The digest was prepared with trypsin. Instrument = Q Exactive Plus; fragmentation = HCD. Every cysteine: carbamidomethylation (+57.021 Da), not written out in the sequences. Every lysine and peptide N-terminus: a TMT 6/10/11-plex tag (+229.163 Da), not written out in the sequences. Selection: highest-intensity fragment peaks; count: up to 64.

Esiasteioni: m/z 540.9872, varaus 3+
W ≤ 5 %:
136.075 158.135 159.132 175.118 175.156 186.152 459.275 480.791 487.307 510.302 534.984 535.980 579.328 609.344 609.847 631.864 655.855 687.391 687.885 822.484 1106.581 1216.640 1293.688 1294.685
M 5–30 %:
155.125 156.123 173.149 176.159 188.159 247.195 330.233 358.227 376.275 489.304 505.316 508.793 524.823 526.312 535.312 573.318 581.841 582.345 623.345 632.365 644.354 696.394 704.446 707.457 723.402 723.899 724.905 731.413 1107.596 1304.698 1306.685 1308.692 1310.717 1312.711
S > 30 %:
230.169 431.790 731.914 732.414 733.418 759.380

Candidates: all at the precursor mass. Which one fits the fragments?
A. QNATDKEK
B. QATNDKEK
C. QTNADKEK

QTNADKEK, choice C. Totals of matched b and y ions: 9 for A, 9 for B and 13 for C.

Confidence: confident
Identified fragments:
230.169: tag ion
330.233: a1
358.227: b1
376.275: y1
431.790: y3++
459.275: b2
480.791: y4-NH3++
487.307: y2-H2O
489.304: y4++
505.316: y2
524.823: y5++
534.984: precursor-H2O+++
535.312: precursor-NH3+++
573.318: b3
581.841: y6++
582.345: y6++ iso1
623.345: b7++
632.365: y7++
644.354: b4
759.380: b5